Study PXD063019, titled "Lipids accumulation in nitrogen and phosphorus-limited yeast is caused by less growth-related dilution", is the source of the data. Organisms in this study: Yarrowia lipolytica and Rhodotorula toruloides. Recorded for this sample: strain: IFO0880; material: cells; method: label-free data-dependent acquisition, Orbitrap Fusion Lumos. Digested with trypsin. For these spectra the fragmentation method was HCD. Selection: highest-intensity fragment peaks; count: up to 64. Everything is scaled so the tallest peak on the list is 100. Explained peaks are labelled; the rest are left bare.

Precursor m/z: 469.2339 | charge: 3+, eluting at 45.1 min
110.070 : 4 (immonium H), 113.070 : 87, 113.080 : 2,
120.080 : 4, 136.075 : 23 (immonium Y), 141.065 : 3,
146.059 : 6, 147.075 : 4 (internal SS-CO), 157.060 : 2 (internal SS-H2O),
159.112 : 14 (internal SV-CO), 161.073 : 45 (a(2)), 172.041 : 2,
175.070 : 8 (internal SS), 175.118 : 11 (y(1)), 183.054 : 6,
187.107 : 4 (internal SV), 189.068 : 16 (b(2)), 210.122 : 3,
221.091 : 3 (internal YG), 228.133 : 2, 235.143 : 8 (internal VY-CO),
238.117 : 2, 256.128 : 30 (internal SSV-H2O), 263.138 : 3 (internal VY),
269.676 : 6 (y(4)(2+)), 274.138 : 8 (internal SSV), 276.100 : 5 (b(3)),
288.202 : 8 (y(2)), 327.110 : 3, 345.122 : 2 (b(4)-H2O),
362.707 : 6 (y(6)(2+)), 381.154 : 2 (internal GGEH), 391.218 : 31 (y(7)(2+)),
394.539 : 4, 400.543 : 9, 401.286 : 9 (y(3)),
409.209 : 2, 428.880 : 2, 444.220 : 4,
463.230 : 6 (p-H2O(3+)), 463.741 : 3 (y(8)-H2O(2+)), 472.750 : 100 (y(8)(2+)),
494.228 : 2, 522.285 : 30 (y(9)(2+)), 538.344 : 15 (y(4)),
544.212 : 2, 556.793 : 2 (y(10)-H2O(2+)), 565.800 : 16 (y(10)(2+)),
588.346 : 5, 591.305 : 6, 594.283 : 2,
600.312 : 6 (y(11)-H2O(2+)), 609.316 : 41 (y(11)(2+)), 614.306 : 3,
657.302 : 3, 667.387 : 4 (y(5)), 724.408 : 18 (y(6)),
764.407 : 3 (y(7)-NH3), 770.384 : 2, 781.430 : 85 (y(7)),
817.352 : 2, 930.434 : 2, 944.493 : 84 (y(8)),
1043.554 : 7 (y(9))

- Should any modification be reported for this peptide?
  None to report.

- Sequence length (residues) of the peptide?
  13 residues long.

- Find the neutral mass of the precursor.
  Take the m/z, subtract 1.00728, multiply what remains by 3, and you get 1404.680 Da.

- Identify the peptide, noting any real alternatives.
  GMSSVYGGEHLLR (0.99)

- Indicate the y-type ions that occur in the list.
  y1, y2, y3, y4, y5, y6, y7, y8, y9, y10 and y11.

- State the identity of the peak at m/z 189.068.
  m/z 189.068 corresponds to b(2), i.e. the first 2 residues (GM), charge 1+.